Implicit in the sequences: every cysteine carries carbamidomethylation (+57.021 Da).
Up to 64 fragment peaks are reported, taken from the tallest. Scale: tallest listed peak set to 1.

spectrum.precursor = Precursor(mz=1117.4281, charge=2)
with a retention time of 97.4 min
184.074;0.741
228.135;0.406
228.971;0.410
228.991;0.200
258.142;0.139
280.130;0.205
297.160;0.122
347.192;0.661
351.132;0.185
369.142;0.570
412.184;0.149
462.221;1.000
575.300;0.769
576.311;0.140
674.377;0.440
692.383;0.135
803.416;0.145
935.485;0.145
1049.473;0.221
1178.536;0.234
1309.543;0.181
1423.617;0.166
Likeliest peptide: VQS[+79.9663]DGDENMEDMEVIDAEK
Confidence: secure
Mods: phosphorylation on S3; Formula: C85H137N22O42PS2; Monoisotopic mass: 2232.8440 Da; Mass error: -1.0 ppm; Matched intensity: 63%; Protein: C-terminal-binding protein 1 (ctbp-1, Q20595); Organism: Caenorhabditis elegans; Measured neutral mass: 2232.842 Da
Labelled peaks:
184.074;0.741 ?
228.135;0.406 b2
228.971;0.410 ?
228.991;0.200 ?
258.142;0.139 y2-18
280.130;0.205 ?
297.160;0.122 b3-98
347.192;0.661 y3
351.132;0.185 ?
369.142;0.570 ?
412.184;0.149 b4-98
462.221;1.000 y4
575.300;0.769 y5
576.311;0.140 ?
674.377;0.440 y6
692.383;0.135 ?
803.416;0.145 y7
935.485;0.145 ?
1049.473;0.221 y9
1178.536;0.234 y10
1309.543;0.181 y11
1423.617;0.166 y12

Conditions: The sample is from Caenorhabditis elegans. Recorded for this sample: material: whole animals, neuronal proteins labelled by TurboID; genotype: pan-neuronal pkc-1(A160E) gain of function; pan-neuronal TurboID; time: young adult; extract: streptavidin-enriched proteins, phosphopeptides. The proteins were cleaved with trypsin. Acquisition details: instrument Q Exactive HF, fragmentation HCD.